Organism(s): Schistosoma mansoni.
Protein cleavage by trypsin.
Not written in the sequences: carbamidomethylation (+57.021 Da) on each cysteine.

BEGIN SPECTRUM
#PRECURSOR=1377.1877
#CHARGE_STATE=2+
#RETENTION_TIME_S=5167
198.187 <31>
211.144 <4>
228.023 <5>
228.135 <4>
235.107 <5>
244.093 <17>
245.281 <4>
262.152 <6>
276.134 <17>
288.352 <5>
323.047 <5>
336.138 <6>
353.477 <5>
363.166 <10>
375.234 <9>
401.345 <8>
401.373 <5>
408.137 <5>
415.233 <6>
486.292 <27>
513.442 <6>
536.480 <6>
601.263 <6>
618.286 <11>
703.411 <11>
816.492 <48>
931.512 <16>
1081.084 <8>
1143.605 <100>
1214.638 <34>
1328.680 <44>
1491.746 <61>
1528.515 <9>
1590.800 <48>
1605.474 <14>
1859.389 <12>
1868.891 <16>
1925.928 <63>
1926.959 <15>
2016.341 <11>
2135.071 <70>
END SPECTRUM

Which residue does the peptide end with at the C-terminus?
Residue: arginine (R).

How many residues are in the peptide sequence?
25 residues in total.

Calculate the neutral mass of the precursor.
The m/z less the proton mass (1.00728), all multiplied by 2, is 2752.361 Da.

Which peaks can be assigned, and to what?
262.152: y2; 375.234: y3; 703.411: y6; 816.492: y7; 931.512: y8; 1143.605: y10; 1214.638: y11; 1328.680: y12; 1491.746: y13; 1590.800: y14; 1868.891: y16; 1925.928: y17; 228.135: b3; 618.286: b6; 601.263: b6-NH3; 211.144: internal PI; 244.093: internal GAD; 276.134: internal FQ; 336.138: internal GFM; 415.233: internal PIGF

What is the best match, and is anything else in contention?
1) VGADFQPIGFMVYNAPDDLNTLLSR	almost certain

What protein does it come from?
Calpain (P27730), residues 475 to 499; it is shared, with other genes numbering 1.

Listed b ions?
b3 and b6.

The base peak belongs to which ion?
Assignment for m/z 1143.605: y10, i.e. the last 10 residues (PDDLNTLLSR), charge 1+.